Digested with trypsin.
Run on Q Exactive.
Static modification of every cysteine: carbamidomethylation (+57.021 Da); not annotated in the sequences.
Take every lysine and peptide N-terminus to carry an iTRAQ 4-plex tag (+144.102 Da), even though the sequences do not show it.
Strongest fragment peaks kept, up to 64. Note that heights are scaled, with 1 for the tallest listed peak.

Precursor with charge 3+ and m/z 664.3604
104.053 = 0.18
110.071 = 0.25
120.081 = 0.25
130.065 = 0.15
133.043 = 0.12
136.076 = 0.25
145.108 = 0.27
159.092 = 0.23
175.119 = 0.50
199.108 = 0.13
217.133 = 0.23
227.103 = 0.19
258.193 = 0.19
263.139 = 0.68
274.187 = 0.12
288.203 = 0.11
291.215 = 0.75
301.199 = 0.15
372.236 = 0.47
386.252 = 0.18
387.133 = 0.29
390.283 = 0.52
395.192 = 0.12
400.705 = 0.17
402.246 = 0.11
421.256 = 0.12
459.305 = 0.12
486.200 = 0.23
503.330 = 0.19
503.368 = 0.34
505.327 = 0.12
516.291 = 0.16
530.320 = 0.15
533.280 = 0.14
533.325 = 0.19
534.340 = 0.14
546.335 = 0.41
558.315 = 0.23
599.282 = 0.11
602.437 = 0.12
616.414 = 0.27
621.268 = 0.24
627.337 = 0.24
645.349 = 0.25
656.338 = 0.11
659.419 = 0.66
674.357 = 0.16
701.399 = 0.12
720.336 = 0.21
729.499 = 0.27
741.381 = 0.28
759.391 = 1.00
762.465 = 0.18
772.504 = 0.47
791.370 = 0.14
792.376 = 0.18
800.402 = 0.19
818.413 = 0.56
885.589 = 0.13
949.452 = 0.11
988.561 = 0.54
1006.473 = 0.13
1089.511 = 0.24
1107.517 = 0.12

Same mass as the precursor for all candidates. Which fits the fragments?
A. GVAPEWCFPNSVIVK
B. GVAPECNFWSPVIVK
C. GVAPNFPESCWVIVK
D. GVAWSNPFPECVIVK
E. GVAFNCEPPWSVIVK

Candidate D, GVAWSNPFPECVIVK. Counting the matched b and y ions gives 6 for A, 6 for B, 6 for C, 11 for D and 6 for E.

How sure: 99%
Peak assignments: 759.39 -> b6; 291.22 -> y1; 988.56 -> y7; 390.28 -> y2; 372.24 -> b3; 503.37 -> y3; 387.13 -> PEC internal; 741.38 -> b6-H2O; 145.11 -> intact tag; 120.08 -> F immonium; 645.35 -> b5; 627.34 -> b5-H2O; 159.09 -> W immonium; 558.32 -> b4; 486.20 -> PECV internal; 762.47 -> y5; 301.20 -> b2; 530.32 -> a4; 602.44 -> y4; 133.04 -> C(cam) immonium; 274.19 -> y1-NH3; 599.28 -> PECVI internal